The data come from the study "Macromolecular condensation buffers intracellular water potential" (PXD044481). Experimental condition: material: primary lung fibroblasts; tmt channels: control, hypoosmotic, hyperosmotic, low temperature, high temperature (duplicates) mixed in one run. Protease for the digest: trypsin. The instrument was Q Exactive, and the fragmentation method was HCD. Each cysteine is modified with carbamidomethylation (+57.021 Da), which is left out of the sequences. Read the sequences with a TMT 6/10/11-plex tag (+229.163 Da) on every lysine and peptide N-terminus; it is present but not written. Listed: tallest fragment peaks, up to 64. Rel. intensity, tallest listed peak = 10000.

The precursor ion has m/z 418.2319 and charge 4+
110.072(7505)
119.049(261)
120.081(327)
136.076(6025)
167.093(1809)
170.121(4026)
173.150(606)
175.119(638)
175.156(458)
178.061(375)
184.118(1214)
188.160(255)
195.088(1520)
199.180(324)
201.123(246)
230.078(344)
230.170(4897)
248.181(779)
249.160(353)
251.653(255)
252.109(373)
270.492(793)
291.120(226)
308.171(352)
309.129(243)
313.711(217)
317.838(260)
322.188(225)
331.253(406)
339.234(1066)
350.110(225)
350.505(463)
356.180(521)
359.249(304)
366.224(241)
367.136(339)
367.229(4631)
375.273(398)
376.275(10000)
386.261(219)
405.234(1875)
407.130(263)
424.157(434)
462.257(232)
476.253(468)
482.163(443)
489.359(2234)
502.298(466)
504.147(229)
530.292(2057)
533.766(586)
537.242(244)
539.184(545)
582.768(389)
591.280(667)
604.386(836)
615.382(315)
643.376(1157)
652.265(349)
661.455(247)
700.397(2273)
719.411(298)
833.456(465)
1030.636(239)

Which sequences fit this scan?
HYLGHNDDIK
Probability correct: 0.99
Alternatives: none in contention

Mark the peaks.
376.275: y1, 110.072: imm(H), 136.076: imm(Y), 230.170: whole tag, 367.229: b1, 700.397: b4, 489.359: y2, 530.292: b2, 167.093: int GH-CO, 195.088: int GH, 184.118: b1^2, 643.376: b3, 339.234: a1, 604.386: y3, 591.280: b8^2, 533.766: b7^2, 356.180: b7^3, 476.253: b6^2, 502.298: a2, 833.456: y5, 482.163: int HNDD, 424.157: int GHND, 582.768: b8-NH3^2, 252.109: int HN, 308.171: int LGH, 230.078: int ND, 367.136: int HND, 615.382: a3, 359.249: y1-NH3, 719.411: y4, 317.838: b6^3, 309.129: int GHN, 322.188: b3^2

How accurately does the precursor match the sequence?
The calculated m/z equals 418.2320; accordingly, the error equals -0.3 ppm.

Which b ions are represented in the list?
b1, b2, b3, b4, b6, b7 and b8.

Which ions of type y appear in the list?
y1, y2, y3, y4 and y5.